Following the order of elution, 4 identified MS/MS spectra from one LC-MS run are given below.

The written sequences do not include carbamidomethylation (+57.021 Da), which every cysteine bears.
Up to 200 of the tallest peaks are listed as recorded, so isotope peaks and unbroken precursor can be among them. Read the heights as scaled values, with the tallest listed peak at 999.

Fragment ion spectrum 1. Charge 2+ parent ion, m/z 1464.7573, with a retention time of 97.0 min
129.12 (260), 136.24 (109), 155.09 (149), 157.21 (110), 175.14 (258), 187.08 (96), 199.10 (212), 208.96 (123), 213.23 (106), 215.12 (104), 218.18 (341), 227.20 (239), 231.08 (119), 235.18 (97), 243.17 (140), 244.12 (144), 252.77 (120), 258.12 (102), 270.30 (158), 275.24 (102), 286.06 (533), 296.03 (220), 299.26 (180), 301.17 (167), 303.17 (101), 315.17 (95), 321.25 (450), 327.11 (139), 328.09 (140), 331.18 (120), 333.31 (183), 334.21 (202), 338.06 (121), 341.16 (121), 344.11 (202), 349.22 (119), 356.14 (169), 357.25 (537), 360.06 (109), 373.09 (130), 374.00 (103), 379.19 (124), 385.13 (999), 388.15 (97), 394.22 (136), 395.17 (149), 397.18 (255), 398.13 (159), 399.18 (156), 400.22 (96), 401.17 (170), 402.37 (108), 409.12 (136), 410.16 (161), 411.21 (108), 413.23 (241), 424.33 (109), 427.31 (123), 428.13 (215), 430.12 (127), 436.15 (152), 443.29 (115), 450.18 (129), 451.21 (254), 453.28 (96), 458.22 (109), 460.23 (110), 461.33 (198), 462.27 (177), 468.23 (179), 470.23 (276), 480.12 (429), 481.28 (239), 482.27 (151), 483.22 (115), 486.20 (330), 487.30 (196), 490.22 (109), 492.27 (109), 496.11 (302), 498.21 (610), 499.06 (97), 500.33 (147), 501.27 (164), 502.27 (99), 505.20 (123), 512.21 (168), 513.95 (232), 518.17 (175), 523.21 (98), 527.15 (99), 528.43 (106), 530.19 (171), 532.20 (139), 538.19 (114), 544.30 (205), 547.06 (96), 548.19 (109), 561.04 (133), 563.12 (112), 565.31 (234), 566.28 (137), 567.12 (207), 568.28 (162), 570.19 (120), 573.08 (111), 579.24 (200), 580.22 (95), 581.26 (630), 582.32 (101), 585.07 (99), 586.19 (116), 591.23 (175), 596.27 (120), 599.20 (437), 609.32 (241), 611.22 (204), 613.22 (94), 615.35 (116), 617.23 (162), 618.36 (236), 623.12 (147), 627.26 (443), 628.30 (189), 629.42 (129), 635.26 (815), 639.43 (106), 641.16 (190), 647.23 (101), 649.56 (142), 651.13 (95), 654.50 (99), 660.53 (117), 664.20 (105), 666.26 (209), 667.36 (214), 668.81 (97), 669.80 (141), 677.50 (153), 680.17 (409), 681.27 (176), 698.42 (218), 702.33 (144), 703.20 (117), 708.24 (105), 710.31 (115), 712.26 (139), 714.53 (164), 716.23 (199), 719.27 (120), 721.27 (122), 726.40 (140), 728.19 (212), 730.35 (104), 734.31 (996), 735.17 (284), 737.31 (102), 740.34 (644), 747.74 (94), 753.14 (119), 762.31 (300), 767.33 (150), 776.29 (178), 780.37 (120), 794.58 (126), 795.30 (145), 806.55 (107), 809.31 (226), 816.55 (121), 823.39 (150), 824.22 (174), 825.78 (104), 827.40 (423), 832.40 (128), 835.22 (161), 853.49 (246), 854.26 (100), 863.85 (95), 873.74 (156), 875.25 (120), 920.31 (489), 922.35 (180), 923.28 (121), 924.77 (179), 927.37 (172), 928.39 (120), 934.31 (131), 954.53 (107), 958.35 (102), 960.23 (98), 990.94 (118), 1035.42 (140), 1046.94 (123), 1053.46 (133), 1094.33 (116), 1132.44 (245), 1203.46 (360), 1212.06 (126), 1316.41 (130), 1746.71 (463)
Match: ILEPGMVLTVEPGLYIAPDADVPEAYR [0.99]
Peak assignments:
y1+: 175.14
a2+: 199.10
b2+: 227.20
a3+: 328.09
y2+ or b3-H2O+: 338.06
b3+: 356.14
y3+: 409.12
b4+: 453.28
b5-H2O+: 492.27
y4+: 538.19
y5-H2O+: 617.23
y5+: 635.26
y6+: 734.31
y6+ 13C: 735.17
b7+: 740.34
b8+: 853.49
y8+: 920.31
b9+: 954.53
y9+: 1035.42
b10+: 1053.46
y10+: 1132.44
y11+: 1203.46
y16+: 1746.71

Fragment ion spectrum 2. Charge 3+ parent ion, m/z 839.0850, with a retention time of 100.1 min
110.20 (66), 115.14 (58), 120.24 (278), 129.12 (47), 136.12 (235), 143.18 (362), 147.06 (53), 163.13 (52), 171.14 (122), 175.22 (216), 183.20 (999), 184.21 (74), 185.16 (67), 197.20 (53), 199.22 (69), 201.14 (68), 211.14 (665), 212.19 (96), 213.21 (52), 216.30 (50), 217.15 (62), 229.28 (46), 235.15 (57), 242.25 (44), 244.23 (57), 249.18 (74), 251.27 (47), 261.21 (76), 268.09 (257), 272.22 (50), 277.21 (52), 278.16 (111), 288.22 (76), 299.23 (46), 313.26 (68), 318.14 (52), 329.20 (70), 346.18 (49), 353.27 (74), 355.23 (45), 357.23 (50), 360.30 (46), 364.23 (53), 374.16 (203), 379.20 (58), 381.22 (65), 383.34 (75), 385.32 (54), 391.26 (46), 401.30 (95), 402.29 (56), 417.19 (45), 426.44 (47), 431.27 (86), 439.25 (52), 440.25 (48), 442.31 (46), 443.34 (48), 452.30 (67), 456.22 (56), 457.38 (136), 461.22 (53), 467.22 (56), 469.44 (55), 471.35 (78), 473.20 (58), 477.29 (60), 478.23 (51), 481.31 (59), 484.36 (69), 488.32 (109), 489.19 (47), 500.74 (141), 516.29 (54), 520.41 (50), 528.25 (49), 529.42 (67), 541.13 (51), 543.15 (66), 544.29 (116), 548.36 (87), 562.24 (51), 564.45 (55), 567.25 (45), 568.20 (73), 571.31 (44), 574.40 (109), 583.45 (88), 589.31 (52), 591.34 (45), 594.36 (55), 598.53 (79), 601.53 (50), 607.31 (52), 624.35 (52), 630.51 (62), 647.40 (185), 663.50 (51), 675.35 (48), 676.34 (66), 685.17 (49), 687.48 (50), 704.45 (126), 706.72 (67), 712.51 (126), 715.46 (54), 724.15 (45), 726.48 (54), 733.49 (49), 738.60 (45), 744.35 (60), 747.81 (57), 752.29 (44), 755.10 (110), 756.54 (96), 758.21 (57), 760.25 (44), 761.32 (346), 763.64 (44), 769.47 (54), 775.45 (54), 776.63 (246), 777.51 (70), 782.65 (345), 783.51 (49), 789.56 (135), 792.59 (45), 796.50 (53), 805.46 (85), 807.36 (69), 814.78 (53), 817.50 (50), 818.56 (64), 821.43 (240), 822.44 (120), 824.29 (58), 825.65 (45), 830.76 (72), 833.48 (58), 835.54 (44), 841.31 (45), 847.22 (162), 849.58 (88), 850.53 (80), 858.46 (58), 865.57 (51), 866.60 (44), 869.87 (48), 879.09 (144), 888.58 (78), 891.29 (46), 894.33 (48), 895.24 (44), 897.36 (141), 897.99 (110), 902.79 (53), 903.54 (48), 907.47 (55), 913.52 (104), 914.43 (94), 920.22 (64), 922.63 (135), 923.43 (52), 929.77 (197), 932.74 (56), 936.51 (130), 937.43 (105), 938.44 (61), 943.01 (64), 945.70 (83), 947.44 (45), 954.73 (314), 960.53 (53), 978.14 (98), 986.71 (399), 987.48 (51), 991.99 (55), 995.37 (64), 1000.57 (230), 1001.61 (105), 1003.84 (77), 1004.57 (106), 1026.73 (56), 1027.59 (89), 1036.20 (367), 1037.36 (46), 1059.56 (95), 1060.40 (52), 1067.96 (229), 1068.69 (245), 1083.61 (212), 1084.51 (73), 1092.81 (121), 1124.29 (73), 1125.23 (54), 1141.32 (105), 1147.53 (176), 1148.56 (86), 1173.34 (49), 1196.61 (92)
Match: GLPLYNTDM(ox)SFIFSHEVM(ox)LLR [0.99]
Peak assignments:
Imm-F: 120.24
Imm-Y: 136.12
a2+: 143.18
b2+: 171.14
y1+: 175.22
b3+: 268.09
y2+: 288.22
b4+: 381.22
y3+: 401.30
y7++: 457.38
b5+: 544.29
y4+: 548.36
y9++: 574.40
y5+: 647.40
y11++: 704.45
y17+++: 712.51
y6+ or y19-H2O+++: 776.63
y19+++: 782.65
y13++: 821.43
y14++: 879.09
y7+: 913.52
y15++: 929.77
y16++: 986.71
y8+: 1000.57
y8+ 13C: 1001.61
y17++: 1067.96
y9+: 1147.53
y9+ 13C: 1148.56

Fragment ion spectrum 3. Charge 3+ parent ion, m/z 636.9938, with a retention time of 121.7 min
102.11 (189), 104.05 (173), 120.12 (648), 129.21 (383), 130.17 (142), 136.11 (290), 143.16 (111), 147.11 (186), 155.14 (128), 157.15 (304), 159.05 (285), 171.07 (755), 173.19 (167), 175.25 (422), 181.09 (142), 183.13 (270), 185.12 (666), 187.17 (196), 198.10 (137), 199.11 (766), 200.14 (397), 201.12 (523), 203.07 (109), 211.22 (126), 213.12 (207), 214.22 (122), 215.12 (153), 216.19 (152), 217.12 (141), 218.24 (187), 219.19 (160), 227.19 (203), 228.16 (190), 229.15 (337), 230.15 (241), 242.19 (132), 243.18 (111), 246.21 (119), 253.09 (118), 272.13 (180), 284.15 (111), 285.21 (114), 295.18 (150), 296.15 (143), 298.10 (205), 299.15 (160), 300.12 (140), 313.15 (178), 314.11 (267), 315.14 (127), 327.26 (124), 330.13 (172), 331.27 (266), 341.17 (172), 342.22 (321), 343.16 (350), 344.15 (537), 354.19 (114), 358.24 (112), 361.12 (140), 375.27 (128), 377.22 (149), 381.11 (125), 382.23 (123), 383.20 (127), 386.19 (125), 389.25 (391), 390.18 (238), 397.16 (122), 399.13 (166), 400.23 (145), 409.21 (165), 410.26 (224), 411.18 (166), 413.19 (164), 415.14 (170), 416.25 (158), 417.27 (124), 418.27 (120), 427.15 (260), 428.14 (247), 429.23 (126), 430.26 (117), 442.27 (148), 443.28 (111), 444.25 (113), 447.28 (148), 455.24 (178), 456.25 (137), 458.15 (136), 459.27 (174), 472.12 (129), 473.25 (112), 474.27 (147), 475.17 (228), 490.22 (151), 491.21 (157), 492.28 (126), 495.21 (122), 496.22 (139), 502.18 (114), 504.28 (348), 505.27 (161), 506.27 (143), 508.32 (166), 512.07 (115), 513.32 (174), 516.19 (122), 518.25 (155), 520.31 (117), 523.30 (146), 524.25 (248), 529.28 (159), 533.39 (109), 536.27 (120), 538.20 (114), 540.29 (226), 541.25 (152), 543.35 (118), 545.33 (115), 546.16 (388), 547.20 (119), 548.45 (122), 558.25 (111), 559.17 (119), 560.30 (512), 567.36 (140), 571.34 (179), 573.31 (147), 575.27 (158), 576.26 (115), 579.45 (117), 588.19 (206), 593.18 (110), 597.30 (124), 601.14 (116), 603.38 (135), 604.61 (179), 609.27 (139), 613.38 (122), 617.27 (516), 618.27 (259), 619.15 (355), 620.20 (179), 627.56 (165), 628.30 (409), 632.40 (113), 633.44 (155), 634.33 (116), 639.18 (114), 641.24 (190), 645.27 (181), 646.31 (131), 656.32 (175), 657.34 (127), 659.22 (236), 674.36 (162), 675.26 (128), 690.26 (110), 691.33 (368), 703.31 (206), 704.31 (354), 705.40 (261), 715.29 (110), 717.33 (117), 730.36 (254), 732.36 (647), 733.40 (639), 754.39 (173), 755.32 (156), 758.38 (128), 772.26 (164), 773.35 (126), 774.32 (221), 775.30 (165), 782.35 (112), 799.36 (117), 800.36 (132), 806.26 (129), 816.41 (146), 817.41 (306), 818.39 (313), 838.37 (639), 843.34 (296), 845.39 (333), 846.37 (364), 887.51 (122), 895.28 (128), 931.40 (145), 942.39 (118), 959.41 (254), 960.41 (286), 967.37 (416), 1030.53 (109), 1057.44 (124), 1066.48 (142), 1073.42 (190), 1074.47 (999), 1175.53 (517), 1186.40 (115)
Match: LAIPMDMAVEFMTQIAK [0.99]
Peak assignments:
Imm-M: 104.05
Imm-F: 120.12
y1+: 147.11
a2+: 157.15
b2+: 185.12
b3+: 298.10
y3+: 331.27
b4-H2O+: 377.22
y4+: 459.27
b10++: 536.27
y5+: 560.30
b6+: 641.24
y6+: 691.33
b7+: 772.26
y7+: 838.37
b8+: 843.34
b15++: 846.37
b9+: 942.39
y8+: 967.37
y9+: 1066.48

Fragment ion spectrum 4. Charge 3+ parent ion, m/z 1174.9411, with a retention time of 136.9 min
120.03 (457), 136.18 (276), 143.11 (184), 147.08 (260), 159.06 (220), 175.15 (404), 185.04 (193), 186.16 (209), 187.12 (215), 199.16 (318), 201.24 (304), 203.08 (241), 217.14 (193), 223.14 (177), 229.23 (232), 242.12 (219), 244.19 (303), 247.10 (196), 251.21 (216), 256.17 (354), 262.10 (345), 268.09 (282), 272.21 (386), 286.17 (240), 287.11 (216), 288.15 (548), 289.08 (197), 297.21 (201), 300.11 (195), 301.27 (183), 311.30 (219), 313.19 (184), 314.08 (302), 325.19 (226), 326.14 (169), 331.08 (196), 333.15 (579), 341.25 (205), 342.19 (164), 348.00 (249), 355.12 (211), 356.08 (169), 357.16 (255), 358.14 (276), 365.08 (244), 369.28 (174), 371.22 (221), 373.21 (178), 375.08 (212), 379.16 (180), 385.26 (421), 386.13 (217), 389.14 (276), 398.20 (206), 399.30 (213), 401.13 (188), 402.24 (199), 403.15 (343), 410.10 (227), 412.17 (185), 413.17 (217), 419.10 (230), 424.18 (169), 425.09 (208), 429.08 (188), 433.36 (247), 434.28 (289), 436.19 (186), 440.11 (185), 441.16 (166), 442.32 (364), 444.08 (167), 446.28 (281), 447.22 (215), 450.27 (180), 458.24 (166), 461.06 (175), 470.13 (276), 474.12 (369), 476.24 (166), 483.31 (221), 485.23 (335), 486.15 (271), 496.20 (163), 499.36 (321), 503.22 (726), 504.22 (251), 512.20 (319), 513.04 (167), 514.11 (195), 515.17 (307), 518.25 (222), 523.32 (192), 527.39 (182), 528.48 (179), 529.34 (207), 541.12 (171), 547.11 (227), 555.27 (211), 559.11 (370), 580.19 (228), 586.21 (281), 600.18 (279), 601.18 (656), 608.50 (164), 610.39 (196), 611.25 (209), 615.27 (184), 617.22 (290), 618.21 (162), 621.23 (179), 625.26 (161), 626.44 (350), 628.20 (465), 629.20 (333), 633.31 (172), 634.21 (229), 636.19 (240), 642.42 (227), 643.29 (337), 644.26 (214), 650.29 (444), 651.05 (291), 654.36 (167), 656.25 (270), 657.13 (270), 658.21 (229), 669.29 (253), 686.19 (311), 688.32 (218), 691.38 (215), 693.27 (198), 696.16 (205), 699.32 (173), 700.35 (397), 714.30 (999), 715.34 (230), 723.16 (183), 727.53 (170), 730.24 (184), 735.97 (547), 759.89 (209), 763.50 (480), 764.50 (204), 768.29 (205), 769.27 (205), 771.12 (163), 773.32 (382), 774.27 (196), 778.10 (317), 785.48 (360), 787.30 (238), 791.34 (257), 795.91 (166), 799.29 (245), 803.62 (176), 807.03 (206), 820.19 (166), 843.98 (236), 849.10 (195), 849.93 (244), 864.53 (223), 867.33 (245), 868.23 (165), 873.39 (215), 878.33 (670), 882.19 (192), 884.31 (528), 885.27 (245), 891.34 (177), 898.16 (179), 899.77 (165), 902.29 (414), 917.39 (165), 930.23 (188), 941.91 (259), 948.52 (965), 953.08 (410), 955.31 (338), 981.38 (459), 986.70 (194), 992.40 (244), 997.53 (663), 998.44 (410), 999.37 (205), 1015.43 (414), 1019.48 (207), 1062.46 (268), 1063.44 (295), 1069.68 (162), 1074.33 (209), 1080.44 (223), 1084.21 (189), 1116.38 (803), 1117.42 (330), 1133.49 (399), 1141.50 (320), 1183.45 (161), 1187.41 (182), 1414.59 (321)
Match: VRDDDIPGLVM(ox)DGVVDLGIIGENVLEEELLNR [0.99]
Peak assignments:
y1+: 175.15
b3++: 186.16
b2+: 256.17
y2+: 289.08
b3+: 371.22
y3+: 402.24
y4+: 515.17
b5+: 601.18
y5+: 644.26
b13++: 700.35
b6+: 714.30
b6+ 13C: 715.34
y6+: 773.32
y6+ 13C: 774.27
y7+: 902.29
b18++: 941.91
b9+: 981.38
y8+: 1015.43
y19++ or b10-H2O+: 1062.46
b10-NH3+: 1063.44
b10+: 1080.44
y12+: 1414.59

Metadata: Sample source (organism): Salmonella phage SPN3US. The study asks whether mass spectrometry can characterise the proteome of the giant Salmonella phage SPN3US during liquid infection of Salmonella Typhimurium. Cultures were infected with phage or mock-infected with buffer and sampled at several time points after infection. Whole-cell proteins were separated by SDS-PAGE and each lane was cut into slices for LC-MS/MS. Conditions of this sample: material: cells; medium: M9CA medium with glucose. Digestion: trypsin. The instrument in this experiment was Orbitrap Fusion Lumos. The fragment scans are low resolution (about ±0.5 m/z).